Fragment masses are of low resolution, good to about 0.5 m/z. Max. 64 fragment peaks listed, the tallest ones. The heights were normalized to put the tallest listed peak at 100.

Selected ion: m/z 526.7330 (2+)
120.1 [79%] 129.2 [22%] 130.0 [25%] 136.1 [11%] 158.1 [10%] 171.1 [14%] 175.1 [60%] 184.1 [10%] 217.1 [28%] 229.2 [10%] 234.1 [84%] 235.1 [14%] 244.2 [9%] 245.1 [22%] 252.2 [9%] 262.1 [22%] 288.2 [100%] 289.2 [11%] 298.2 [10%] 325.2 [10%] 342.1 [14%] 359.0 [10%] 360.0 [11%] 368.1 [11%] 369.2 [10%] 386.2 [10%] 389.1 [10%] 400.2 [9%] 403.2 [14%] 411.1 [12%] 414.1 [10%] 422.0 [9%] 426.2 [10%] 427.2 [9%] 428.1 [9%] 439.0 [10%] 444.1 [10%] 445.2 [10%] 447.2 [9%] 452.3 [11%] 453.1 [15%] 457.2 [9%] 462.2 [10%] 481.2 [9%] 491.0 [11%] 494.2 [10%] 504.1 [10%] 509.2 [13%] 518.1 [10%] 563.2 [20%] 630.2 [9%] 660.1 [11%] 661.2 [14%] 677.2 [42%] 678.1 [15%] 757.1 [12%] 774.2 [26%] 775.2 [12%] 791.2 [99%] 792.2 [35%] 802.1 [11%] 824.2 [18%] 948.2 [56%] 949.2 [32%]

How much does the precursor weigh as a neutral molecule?
1051.451 Da; that is (m/z − 1.00728) times 2.

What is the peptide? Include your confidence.
1. NFNNC[Carbamidomethyl]DIR | 0.99

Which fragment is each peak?
  288.2 y2
  791.2 y6
  234.1 a2
  120.1 immonium F
  175.1 y1
  677.2 y5
  792.2 y6 iso1
  262.1 b2
  245.1 b2-NH3
  563.2 y4
  678.1 y5 iso1
  403.2 y3
  158.1 y1-NH3
  359.0 b3-NH3
  386.2 y3-NH3
  244.2 b2-H2O

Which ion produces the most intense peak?
The ion at m/z 288.2 is y2, corresponding to the last 2 residues (IR), charge 1+.